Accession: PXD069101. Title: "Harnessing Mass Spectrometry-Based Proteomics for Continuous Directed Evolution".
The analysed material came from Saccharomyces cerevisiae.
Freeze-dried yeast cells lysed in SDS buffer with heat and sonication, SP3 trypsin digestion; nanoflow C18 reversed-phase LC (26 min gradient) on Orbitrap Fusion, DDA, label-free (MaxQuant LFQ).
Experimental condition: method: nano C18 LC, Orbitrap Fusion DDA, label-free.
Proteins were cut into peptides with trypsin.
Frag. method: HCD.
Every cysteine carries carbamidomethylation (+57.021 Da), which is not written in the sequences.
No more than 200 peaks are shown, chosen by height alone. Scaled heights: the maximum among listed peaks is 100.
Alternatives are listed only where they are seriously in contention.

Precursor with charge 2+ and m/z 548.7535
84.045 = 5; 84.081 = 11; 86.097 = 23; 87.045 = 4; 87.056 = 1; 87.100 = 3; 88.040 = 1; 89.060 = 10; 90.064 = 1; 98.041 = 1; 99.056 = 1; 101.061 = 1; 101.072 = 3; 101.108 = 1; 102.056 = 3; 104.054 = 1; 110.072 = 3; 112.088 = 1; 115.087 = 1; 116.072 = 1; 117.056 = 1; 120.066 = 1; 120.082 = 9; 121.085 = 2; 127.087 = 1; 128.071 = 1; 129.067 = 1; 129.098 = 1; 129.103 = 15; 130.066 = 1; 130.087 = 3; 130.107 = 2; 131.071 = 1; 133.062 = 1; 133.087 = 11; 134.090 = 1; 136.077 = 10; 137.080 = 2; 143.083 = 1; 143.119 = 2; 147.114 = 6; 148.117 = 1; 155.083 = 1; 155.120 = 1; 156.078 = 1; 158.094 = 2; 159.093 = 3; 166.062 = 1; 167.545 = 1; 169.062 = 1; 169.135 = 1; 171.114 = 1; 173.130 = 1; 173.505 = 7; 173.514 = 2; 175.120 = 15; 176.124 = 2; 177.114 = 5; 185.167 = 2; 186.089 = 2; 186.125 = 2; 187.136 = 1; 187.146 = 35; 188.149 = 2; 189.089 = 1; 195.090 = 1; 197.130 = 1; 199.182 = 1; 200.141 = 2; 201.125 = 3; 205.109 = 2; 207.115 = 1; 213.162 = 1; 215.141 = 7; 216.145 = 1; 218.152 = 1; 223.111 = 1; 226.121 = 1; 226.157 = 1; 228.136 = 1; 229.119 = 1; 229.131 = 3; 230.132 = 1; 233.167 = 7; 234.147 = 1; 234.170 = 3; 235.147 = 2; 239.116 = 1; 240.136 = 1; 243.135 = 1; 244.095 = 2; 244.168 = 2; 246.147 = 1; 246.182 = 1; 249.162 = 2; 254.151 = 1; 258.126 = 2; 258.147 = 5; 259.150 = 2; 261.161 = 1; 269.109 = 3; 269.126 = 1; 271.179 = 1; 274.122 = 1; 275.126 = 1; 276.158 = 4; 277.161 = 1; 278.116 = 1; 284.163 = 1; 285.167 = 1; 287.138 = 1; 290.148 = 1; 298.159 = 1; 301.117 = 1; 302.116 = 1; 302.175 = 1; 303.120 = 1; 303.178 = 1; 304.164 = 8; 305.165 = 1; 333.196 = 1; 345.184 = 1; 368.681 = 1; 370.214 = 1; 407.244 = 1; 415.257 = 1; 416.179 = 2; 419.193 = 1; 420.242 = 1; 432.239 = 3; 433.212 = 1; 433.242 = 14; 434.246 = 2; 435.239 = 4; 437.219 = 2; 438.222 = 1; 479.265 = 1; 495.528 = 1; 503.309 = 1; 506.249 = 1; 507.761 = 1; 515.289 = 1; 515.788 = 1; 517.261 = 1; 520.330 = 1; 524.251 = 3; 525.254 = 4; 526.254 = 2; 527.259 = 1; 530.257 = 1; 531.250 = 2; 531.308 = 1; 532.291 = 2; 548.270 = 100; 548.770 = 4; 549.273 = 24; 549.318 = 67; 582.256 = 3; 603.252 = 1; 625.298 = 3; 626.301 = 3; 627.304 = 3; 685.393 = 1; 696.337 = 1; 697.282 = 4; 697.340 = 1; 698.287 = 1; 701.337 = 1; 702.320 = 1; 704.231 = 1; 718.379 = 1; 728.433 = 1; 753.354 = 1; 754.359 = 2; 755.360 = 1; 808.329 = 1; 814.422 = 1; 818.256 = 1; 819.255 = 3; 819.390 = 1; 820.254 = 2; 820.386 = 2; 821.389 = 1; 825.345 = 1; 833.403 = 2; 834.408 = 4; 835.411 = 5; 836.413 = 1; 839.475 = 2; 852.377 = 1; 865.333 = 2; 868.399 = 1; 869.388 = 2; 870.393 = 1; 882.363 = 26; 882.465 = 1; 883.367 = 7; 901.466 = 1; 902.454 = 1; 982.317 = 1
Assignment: TLGQDYDER [0.99]
Modifications: none; Formula: C45H69N13O19; Monoisotopic mass: 1095.4833 Da; Error: +8.4 ppm; Backbone bonds with an ion: 7 of 8; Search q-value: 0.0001; Species: Saccharomyces cerevisiae; Order not fixed by the main ion series: T1-L2
Marked peaks:
mz,ion
187.146,a2
882.363,y7
86.097,L/I immonium
175.120,y1
136.077,Y immonium
304.164,y2
883.367,y7 iso1
215.141,b2
84.045,E-H2O immonium
697.282,y5
101.072,Q immonium
102.056,E immonium
582.256,y4
87.100,L/I immonium iso1
244.168,a3
158.094,y1-NH3
865.333,y7-NH3
188.149,a2 iso1
137.080,Y immonium iso1
176.124,y1 iso1
825.345,y6
305.165,y2 iso1
419.193,y3
88.040,D immonium
698.287,y5 iso1
301.117,int. GQD
112.088,R-NH3 immonium
197.130,b2-H2O
287.138,y2-NH3
216.145,b2 iso1
254.151,b3-H2O